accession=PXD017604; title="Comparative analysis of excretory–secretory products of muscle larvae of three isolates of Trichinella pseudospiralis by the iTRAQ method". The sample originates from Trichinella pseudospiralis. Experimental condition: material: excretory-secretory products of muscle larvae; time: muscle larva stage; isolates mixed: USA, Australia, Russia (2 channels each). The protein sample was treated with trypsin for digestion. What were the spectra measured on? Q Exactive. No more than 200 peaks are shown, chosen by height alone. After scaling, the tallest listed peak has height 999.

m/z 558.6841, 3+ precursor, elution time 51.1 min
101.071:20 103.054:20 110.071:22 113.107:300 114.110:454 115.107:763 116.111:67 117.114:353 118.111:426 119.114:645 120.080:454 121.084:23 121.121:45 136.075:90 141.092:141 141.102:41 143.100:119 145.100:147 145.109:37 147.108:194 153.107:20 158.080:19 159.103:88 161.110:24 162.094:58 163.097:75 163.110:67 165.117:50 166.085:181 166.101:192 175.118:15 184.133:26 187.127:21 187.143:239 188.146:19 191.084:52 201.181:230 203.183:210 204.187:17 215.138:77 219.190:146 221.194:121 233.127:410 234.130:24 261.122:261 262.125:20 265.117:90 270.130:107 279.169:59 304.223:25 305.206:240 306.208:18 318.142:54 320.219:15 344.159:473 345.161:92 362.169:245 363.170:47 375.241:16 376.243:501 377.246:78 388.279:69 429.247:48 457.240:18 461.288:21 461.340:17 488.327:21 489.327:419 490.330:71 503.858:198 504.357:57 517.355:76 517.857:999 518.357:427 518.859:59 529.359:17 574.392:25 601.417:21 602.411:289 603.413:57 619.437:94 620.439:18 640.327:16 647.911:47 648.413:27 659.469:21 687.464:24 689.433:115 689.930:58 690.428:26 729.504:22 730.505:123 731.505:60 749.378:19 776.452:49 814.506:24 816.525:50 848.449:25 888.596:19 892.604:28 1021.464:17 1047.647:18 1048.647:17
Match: [iTRAQ8plex]-ALLK[iTRAQ8plex]PYTIF
Reliability: 99%
Mods: an iTRAQ 8-plex tag on the N-terminus and an iTRAQ 8-plex tag on K4 | Molecular formula: C68[13C]14H132N16[15N]2O18 | Matched intensity: 60% | Measured neutral mass: 1673.030 Da | Stretches of unproven order: P5-Y6
Peak annotations: 517.86 b4^2, 115.11 reporter, 119.11 reporter, 376.24 b1, 344.16 PYT-H2O internal, 114.11 reporter, 518.36 b4^2 isotope, 118.11 reporter, 489.33 b2, 117.11 reporter, 113.11 reporter, 602.41 b3, 362.17 PYT internal, 305.21 intact tag, 166.09 y1, 689.43 b7-H2O^2, 345.16 PYT-H2O internal isotope, 136.08 immonium Y, 377.25 b1 isotope, 490.33 b2 isotope, 116.11 reporter, 279.17 y2, 518.86 b4^2 2nd isotope, 689.93 b7-H2O^2 isotope, 603.41 b3 isotope, 647.91 b6^2, 363.17 PYT internal isotope, 121.12 reporter, 648.41 b6^2 isotope, 690.43 b7-H2O^2 2nd isotope, 659.47 LLK[iTRAQ8plex] internal, 306.21 intact tag isotope, 461.34 a2, 640.33 y5